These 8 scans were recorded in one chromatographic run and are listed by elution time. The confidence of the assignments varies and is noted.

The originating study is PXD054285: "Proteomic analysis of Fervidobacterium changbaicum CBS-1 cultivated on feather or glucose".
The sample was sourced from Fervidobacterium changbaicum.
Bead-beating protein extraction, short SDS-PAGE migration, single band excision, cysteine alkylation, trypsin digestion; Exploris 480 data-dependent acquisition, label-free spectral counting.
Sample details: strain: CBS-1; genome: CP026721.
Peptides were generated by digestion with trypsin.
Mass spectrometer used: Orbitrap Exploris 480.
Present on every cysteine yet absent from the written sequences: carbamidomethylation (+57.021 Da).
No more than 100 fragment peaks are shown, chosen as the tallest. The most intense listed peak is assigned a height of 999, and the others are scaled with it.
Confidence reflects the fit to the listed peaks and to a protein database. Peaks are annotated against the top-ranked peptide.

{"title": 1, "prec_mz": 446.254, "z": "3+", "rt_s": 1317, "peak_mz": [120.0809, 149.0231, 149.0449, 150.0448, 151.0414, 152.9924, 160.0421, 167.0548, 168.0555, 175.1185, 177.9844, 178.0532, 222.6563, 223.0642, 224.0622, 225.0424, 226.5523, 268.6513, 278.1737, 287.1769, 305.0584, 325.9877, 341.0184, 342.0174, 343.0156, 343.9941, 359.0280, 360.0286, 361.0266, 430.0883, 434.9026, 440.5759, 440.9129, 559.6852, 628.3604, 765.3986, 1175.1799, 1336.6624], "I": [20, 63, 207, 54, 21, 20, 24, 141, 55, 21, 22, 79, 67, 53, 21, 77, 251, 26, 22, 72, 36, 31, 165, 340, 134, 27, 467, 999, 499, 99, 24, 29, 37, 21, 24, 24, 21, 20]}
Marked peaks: {"y1": 175.1185, "y3²⁺": 222.6563, "y4²⁺": 287.1769, "b4²⁺": 268.6513, "y4-H2O²⁺": 278.1737, "p-NH3³⁺": 440.5759, "p-NH3³⁺ iso1": 440.9129}
Candidate peptides: {"HREIIDEIRR": "90%"}
Chemical formula: C56H97N21O17; Theoretical neutral mass: 1335.7371 Da; Species: Fervidobacterium changbaicum

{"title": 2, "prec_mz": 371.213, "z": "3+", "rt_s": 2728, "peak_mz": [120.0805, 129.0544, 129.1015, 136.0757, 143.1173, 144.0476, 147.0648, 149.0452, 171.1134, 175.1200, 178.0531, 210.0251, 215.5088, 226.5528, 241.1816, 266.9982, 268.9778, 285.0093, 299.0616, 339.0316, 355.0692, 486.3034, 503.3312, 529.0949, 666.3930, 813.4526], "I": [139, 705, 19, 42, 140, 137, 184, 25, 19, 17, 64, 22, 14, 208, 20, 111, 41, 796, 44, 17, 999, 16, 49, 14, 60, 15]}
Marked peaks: {"y1": 175.1200, "y4": 503.3312, "y5": 666.3930, "y6": 813.4526, "b2": 171.1134, "y4-NH3": 486.3034, "a2": 143.1173, "Imm-F": 120.0805, "Imm-Y": 136.0757}
Candidate peptides: {"GLGAFYSIKR": "90%"}
Chemical formula: C52H82N14O13; Theoretical neutral mass: 1110.6186 Da

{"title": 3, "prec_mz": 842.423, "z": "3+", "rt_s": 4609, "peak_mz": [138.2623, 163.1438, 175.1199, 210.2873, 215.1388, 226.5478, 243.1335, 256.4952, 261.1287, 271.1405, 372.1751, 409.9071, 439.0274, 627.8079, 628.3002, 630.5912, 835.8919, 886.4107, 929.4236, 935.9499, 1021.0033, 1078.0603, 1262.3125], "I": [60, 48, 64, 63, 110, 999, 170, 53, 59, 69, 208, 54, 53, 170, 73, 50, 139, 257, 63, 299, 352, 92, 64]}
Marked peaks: {"y1": 175.1199, "y11²⁺": 627.8079, "y15²⁺": 835.8919, "y16²⁺": 886.4107, "y17²⁺": 935.9499, "y19²⁺": 1021.0033, "b2": 243.1335, "b3": 372.1751, "a2": 215.1388}
Candidate peptides: {"LEEIGIVTGFPDGTYRGDESITR": "90%"}
Chemical formula: C110H173N29O39; Theoretical neutral mass: 2524.2445 Da

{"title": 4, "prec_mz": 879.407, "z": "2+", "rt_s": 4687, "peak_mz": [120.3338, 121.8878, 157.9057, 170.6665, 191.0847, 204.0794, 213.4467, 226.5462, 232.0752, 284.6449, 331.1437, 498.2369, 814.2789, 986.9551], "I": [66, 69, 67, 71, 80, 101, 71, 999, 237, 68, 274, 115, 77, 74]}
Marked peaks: {"y4": 498.2369, "b2": 232.0752, "b3": 331.1437, "a2": 204.0794}
Candidate peptides: {"CAVVM(+15.99)EGPWTIGFM(+15.99)K": "60%", "something unlisted": "40%"}

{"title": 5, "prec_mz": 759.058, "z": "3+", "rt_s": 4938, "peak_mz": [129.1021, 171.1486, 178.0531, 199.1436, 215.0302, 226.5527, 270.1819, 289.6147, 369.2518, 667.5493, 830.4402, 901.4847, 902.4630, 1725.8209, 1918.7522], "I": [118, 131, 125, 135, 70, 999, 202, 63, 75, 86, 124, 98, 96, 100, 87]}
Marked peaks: {"y8": 830.4402, "y9": 901.4847, "b2": 199.1436, "b3": 270.1819, "b4": 369.2518, "a2": 171.1486}
Candidate peptides: {"VVAVIGEIASSNSM(+15.99)AAAEIAEAR": "60%", "something unlisted": "40%"}

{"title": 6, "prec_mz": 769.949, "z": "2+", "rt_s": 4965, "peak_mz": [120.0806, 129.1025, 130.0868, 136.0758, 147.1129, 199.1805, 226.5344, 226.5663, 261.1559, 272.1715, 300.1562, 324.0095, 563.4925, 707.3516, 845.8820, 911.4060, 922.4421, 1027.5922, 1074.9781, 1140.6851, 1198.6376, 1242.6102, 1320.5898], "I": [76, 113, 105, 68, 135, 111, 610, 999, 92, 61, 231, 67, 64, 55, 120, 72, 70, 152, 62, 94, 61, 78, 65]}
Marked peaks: {"y1": 147.1129, "y2": 261.1559, "y9": 1027.5922, "y10": 1140.6851, "b3": 300.1562, "y1-H2O": 129.1025, "y1-NH3": 130.0868}
Candidate peptides: {"ADIVIGLNLQQLNK": "90%"}
Chemical formula: C68H119N19O21; Theoretical neutral mass: 1537.8828 Da

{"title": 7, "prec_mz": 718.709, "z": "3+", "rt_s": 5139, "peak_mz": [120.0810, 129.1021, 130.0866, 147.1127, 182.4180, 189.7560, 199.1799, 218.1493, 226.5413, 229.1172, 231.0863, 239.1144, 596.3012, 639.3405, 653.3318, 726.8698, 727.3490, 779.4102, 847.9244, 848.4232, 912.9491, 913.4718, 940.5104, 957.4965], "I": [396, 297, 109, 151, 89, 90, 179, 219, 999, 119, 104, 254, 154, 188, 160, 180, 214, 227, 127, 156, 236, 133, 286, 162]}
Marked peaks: {"y1": 147.1127, "y2": 218.1493, "b8": 940.5104, "b10²⁺": 596.3012, "b11²⁺": 653.3318, "b12²⁺": 726.8698, "b14²⁺": 847.9244, "y1-H2O": 129.1021, "y1-NH3": 130.0866, "Imm-F": 120.0810, "b14²⁺ iso1": 848.4232}
Candidate peptides: {"RLSFFFAAHNNFLEEIAK": "90%"}
Chemical formula: C102H148N26O26; Theoretical neutral mass: 2153.1058 Da; Species: Fervidobacterium changbaicum

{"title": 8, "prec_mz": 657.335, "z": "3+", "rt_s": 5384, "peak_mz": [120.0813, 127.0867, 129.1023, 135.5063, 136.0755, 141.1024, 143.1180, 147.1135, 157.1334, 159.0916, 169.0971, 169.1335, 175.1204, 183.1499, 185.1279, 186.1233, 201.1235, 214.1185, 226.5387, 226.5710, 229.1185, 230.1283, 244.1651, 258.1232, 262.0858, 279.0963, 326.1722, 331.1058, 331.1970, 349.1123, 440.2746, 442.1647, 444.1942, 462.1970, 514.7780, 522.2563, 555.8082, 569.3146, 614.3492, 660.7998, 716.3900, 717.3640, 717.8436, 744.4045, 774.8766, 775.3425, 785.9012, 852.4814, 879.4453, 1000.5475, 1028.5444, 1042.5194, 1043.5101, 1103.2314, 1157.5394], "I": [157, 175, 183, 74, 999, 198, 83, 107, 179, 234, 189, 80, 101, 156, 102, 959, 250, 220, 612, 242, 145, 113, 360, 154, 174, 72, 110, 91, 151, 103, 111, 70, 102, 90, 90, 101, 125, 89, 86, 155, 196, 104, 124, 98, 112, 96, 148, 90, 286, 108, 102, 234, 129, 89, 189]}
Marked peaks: {"y1": 147.1135, "y2": 244.1651, "y3": 331.1970, "y6": 744.4045, "y8": 1028.5444, "y8²⁺": 514.7780, "y14²⁺": 785.9012, "b2": 214.1185, "y1-H2O": 129.1023, "a2": 186.1233, "Imm-F": 120.0813, "Imm-W": 159.0916}
Candidate peptides: {"NVWAVDGSLHFWNLSPK": "90%"}
Chemical formula: C93H132N24O24; Theoretical neutral mass: 1968.9846 Da